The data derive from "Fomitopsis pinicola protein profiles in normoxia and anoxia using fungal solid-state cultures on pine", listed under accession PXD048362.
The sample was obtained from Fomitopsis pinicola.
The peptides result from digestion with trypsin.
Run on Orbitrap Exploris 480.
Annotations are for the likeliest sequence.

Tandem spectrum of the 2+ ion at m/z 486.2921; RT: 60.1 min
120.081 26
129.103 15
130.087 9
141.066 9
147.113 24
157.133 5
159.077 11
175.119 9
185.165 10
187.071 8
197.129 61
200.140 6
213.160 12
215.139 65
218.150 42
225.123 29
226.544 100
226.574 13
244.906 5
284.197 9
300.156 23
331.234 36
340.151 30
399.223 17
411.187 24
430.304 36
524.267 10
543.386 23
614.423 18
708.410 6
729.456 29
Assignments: y(1)-H2O at 129.103, y(1)-NH3 at 130.087, y(1) at 147.113, internal-DA-CO at 159.077, internal-LV-CO at 185.165, internal-DA at 187.071, y(2)-H2O at 200.140, internal-LV at 213.160, a(2) at 215.139, y(2) at 218.150, b(2)-H2O at 225.123, internal-ALV at 284.197, internal-LDA at 300.156, y(3) at 331.234, b(3)-H2O at 340.151, internal-DALV at 399.223, b(4)-H2O at 411.187, y(4) at 430.304, b(5)-H2O at 524.267, y(5) at 543.386, y(6) at 614.423, y(7) at 729.456
Candidate: ELDALVIAK
How sure: low, 50%
Alternatives: ELDALVLAK (low, 50%)
Leucine and isoleucine cannot be told apart here.